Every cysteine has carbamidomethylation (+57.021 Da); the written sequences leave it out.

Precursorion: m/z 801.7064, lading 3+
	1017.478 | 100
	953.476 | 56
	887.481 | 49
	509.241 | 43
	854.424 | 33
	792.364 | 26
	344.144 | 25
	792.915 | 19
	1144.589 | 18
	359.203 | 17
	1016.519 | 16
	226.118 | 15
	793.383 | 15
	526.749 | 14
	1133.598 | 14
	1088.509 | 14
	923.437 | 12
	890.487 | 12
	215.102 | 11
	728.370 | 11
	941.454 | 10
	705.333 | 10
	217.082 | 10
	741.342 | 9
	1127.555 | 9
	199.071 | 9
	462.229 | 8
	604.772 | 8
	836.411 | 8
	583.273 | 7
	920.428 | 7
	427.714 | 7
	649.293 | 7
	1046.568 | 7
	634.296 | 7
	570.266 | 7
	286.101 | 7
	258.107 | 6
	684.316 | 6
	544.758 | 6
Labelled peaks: {"y(3) +PSR": 359.203, "y(5) +QM[+15.9949]": 634.296, "y(6) +A": 705.333, "y(7) +S": 792.364, "y(8) +Q": 920.428, "y(9) +P": 1017.478, "y(9)^2+": 509.241, "y(10) +A": 1088.509, "y(10)^2+": 544.758, "b(5)": 583.273, "b(6) +T": 684.316, "b(7) +G": 741.342, "b(8) +I": 854.424, "b(9) +S": 941.454, "y(7)-CH4SO": 728.370, "y(9)-CH4SO": 953.476, "b(8)-H2O": 836.411, "b(9)-H2O": 923.437, "int SE-H2O": 199.071, "int SE": 217.082, "int PQ": 226.118}
Proposed peptide: NPLEETGISESSAAPQSAQM[+15.9949]PSR (confidence 0.99)
Precursor error: -1.9 ppm | Explained intensity: 62% | Bond coverage: 12 of 22 | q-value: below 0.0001 | Protein match: Serpin domain-containing protein (A0A7M7H4H3) | Location: 408-430
Another precursor seems to contribute: VDEIQEPAESTLAAK, 2+, precursor 800.91. Ions: b(2) 215.102, b(3) 344.144, y(9) 887.481, y(10) 1016.519, y(11) 1144.589

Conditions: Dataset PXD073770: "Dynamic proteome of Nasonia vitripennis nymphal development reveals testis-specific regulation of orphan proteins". Taxon: Nasonia vitripennis. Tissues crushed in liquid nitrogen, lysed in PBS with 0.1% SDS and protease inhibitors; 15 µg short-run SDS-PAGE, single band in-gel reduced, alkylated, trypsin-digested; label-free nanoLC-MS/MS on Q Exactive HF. Digest: trypsin. The instrument used was Q Exactive HF.